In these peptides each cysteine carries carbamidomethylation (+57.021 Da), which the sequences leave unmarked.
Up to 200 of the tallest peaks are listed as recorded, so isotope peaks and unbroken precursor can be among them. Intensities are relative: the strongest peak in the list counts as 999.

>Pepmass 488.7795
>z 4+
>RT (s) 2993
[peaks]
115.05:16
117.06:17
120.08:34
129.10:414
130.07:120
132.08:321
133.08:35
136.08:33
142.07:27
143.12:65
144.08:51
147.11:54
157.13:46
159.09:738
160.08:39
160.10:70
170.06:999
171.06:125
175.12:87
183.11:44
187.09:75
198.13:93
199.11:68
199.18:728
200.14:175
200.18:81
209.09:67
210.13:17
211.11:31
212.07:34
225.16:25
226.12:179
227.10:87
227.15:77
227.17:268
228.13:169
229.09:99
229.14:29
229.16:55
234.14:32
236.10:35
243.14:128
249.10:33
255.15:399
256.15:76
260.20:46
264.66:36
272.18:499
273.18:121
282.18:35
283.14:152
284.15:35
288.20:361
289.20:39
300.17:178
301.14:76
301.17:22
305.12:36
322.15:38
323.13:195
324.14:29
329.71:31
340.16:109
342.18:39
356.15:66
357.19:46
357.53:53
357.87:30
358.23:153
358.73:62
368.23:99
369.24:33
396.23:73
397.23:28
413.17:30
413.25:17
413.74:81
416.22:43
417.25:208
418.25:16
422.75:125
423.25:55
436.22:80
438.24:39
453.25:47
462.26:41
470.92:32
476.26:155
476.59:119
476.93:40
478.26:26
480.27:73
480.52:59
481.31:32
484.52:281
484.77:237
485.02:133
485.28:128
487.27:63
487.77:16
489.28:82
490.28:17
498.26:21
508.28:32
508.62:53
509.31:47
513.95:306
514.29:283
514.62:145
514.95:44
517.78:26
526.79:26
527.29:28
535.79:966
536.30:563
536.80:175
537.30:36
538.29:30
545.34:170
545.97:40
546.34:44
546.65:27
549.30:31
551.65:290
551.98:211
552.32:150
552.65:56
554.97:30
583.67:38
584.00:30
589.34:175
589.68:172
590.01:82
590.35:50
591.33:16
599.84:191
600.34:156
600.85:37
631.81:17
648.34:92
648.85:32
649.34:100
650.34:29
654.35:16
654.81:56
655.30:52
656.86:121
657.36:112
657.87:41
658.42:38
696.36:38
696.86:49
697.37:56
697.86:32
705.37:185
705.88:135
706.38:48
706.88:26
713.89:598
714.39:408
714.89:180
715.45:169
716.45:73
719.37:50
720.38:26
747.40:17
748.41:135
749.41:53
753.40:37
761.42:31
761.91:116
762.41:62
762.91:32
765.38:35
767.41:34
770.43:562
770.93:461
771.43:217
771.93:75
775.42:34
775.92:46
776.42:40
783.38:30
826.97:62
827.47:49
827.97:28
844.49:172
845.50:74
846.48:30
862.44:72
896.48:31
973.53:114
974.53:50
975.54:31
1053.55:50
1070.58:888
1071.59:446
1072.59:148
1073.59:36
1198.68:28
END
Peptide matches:
  WLIINNKPEEGLKELR	0.99
Modified residues: none; Formula: C89H146N24O25; Calculated monoisotopic mass: 1951.0891 Da; Neutral mass: 1951.089 Da; Order not fixed by the main ion series: none
Explained peaks: 175.12 = y1+, 288.20 = y2+, 417.25 = y3+, 545.34 = y4+, 658.42 = y5+, 329.71 = y5++, 358.23 = y6++, 844.49 = y7+, 422.75 = y7++, 973.53 = y8+, 1070.58 = y9+, 535.79 = y9++, 357.53 = y9+++, 1198.68 = y10+, 599.84 = y10++, 656.86 = y11++, 438.24 = y11+++, 713.89 = y12++, 476.26 = y12+++, 770.43 = y13++, 513.95 = y13+++, 826.97 = y14++, 551.65 = y14+++, 589.34 = y15+++, 300.17 = b2+, 413.25 = b3+, 264.66 = y4-NH3++, 413.74 = y7-H2O++, 478.26 = y8-H2O++, 1053.55 = y9-NH3+, 526.79 = y9-H2O++, 591.33 = y10-NH3++, 705.37 = y12-NH3++, 761.42 = y13-H2O++, 761.91 = y13-NH3++, 272.18 = a2+, 484.52 = parent-NH3++++, 199.11 = internal-PE-CO, 199.18 = internal-LI-CO, 209.09 = internal-PE-H2O, 227.10 = internal-PE, 227.17 = internal-LI, 228.13 = internal-IN, 229.09 = internal-NN, 243.14 = internal-NK, 342.18 = internal-INN, 356.15 = internal-PEE, 357.19 = internal-NNK, 413.17 = internal-PEEG, 654.35 = internal-PEEGLK, 159.09 = imm W, 160.10 = imm W isotope, 200.18 = internal-LI-CO isotope, 229.14 = internal-IN isotope, 273.18 = a2+ isotope, 289.20 = y2+ isotope, 301.17 = b2+ isotope, 357.87 = y9+++ isotope, 358.73 = y6++ isotope, 418.25 = y3+ isotope, 423.25 = y7++ isotope, 476.59 = y12+++ isotope, 476.93 = y12+++ 2nd isotope, 484.77 = parent-NH3++++ isotope, 485.02 = parent-NH3++++ 2nd isotope, 485.28 = parent-NH3++++ 3rd isotope, 514.29 = y13+++ isotope, 514.62 = y13+++ 2nd isotope, 514.95 = y13+++ 3rd isotope, 527.29 = y9-H2O++ isotope, 536.30 = y9++ isotope, 536.80 = y9++ 2nd isotope, 537.30 = y9++ 3rd isotope, 551.98 = y14+++ isotope, 552.32 = y14+++ 2nd isotope, 552.65 = y14+++ 3rd isotope, 589.68 = y15+++ isotope, 590.01 = y15+++ 2nd isotope, 590.35 = y15+++ 3rd isotope, 600.34 = y10++ isotope, 600.85 = y10++ 2nd isotope, 657.36 = y11++ isotope, 657.87 = y11++ 2nd isotope, 705.88 = y12-NH3++ isotope, 706.38 = y12-NH3++ 2nd isotope, 706.88 = y12-NH3++ 3rd isotope, 714.39 = y12++ isotope, 714.89 = y12++ 2nd isotope, 762.41 = y13-NH3++ isotope, 762.91 = y13-NH3++ 2nd isotope, 770.93 = y13++ isotope, 771.43 = y13++ 2nd isotope, 771.93 = y13++ 3rd isotope, 827.47 = y14++ isotope, 827.97 = y14++ 2nd isotope, 974.53 = y8+ isotope, 975.54 = y8+ 2nd isotope, 1071.59 = y9+ isotope, 1072.59 = y9+ 2nd isotope, 1073.59 = y9+ 3rd isotope

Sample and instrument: Taxonomy: Homo sapiens. Proteins were cut into peptides with trypsin. The spectra were recorded with HCD fragmentation.